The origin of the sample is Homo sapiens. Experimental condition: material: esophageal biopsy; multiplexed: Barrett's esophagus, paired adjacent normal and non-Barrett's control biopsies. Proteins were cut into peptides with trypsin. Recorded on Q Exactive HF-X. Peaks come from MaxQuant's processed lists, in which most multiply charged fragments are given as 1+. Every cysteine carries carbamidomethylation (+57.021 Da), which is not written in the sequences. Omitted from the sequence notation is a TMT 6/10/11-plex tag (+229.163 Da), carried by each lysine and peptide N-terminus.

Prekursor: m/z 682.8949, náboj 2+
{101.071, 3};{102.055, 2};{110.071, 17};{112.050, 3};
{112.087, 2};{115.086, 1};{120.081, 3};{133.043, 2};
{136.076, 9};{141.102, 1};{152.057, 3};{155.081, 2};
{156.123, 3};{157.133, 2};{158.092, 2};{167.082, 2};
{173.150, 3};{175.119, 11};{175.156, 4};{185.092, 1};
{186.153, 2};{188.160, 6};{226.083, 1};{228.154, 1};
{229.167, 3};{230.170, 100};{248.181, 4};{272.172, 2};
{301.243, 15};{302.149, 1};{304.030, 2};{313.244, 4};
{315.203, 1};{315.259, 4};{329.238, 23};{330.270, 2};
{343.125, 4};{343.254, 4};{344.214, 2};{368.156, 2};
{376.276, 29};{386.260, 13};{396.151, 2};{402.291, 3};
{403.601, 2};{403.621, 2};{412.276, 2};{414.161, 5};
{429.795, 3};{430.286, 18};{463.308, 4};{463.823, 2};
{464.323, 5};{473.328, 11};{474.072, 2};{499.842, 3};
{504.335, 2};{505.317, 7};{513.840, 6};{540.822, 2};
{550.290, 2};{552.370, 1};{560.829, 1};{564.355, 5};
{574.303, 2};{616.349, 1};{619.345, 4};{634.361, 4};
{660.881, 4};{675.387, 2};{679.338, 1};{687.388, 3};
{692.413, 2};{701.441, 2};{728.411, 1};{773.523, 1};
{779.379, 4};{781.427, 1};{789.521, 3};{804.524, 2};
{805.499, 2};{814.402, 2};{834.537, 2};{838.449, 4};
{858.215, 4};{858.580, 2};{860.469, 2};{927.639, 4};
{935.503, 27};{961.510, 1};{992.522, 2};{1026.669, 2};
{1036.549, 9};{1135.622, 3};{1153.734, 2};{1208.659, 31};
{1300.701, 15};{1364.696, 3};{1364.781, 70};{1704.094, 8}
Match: VTPGFEEK
Reliability: 0.99
Formula: C57[13C]8H103N11[15N]2O18 | Calculated monoisotopic mass: 1363.7753 Da | Precursor error: -0.0 ppm | Matched intensity: 52% | Bond coverage: 7 of 7 | Protein's organism: Homo sapiens | Observed mass: 1363.775 Da | Order taken from the database: none
Peak labels: 230.170 [tag ion]; 1364.781 [prec]; 376.276 [y1]; 935.503 [y6]; 329.238 [b1]; 430.286 [b2]; 301.243 [a1]; 1036.549 [y7]; 505.317 [y2]; 838.449 [y5]; 634.361 [y3]; 120.081 [imm(F)]; 402.291 [a2]; 860.469 [b6]; 412.276 [b2-H2O]; 102.055 [imm(E)]; 616.349 [y3-H2O]; 781.427 [y4]; 302.149 [internal-PGF]